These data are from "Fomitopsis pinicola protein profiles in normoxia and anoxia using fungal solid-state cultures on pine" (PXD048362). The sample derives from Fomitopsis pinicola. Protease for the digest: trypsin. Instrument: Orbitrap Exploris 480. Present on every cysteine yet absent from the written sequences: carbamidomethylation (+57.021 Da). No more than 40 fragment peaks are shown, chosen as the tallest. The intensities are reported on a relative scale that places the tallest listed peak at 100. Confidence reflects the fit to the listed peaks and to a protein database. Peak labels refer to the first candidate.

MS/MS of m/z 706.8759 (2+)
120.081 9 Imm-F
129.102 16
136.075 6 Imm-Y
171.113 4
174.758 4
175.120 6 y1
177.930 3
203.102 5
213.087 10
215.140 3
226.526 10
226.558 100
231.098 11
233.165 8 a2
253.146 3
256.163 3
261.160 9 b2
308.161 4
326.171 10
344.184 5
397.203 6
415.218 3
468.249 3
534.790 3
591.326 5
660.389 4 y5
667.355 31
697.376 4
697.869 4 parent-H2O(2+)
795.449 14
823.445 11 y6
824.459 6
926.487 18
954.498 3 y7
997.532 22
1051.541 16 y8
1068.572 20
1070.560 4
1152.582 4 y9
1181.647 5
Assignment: LFTPMYLVICR (99%)
Modified residues: only the fixed ones | Monoisotopic mass: 1411.7356 Da | Matched intensity: 19% | Backbone bonds with an ion: 6 of 10 | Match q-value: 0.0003 | Precursor neutral mass: 1411.737 Da